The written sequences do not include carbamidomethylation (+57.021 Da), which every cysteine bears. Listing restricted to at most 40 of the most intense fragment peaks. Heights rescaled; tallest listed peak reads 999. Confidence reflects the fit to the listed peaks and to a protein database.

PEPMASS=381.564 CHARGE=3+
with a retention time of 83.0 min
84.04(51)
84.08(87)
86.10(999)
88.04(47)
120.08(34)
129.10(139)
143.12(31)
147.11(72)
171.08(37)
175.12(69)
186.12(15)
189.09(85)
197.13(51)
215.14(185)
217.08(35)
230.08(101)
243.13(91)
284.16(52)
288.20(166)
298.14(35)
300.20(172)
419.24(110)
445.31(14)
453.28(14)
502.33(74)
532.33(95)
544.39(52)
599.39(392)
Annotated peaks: {"y(1) +K": 147.11, "y(4) +LGK": 445.31, "y(5) +G": 502.33, "y(6) +P": 599.39, "y(6)(2+)": 300.20, "b(2) +LE": 243.13, "y(1)-18": 129.10, "a(2)": 215.14, "internal ST-18": 171.08, "internal GK": 186.12, "internal ST": 189.09, "internal ES": 217.08, "internal PGLGK": 453.28, "imm(E-18)": 84.04, "imm(K-17)": 84.08, "imm(L/I)": 86.10}
Call: LESTLPGLGKK (99%)
Modifications: none
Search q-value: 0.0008
Protein: Glycine cleavage system transcriptional repressor (PP_1236, Q88NH3)
Location: 66-76
Measured neutral mass: 1141.670 Da

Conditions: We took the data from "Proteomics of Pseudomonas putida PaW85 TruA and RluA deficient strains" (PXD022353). The specimen is from Pseudomonas putida KT2440. Sample details: strain: PaW85 (KT2440 isogenic); material: whole cells; genotype: truA deletion; medium: M9 glucose + casamino acids; time: mid-log phase. Digested with trypsin. The instrument used was LTQ Orbitrap XL.